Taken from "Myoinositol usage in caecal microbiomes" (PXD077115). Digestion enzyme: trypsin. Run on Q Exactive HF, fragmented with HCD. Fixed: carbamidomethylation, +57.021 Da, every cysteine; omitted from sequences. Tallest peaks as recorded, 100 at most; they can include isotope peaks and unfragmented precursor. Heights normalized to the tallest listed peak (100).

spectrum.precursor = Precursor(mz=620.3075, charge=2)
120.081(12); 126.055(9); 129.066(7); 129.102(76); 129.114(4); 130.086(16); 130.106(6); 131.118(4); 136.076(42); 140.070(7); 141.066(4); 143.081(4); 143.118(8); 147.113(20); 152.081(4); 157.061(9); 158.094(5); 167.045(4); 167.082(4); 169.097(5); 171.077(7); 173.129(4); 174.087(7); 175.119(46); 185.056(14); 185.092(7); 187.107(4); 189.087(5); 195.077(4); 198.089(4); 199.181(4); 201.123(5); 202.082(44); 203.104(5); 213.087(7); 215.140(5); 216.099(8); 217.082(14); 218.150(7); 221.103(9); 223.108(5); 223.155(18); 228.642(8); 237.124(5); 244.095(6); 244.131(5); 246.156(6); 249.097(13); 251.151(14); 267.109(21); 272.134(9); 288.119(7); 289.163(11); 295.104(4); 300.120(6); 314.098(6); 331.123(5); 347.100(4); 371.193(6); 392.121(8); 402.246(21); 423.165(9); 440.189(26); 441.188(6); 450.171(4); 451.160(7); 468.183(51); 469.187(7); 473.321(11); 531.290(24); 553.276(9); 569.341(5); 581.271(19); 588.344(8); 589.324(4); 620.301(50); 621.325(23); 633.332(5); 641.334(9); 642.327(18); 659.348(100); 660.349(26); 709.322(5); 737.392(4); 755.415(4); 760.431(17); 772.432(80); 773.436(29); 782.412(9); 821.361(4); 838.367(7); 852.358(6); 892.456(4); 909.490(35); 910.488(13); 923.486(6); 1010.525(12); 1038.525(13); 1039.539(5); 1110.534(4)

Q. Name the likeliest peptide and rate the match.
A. SNEHIQELNR [99%]

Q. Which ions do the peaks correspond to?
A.
175.12,y1
289.16,y2
402.25,y3
531.29,y4
659.35,y5
772.43,y6
909.49,y7
1038.53,y8
202.08,b2
331.12,b3
468.18,b4
581.27,b5
709.32,b6
838.37,b7
158.09,y1-NH3
272.13,y2-NH3
641.33,y5-H2O
892.46,y7-NH3
185.06,b2-NH3
314.10,b3-NH3
450.17,b4-H2O
451.16,b4-NH3
174.09,a2
440.19,a4
553.28,a5
216.10,int NE-CO
223.16,int HI-CO
244.10,int NE
249.10,int EH-H2O
251.15,int HI
267.11,int EH
371.19,int IQE
129.11,imm R
469.19,b4 iso1
660.35,y5 iso1
773.44,y6 iso1
910.49,y7 iso1

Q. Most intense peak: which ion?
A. The peak at m/z 659.348 is assigned to y5, which represents the last 5 residues (QELNR), charge 1+.

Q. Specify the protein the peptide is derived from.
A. Annexin (ANXA11, A0A8V0Y3W6), residues 332 to 341 (other genes whose proteins hold it: 1).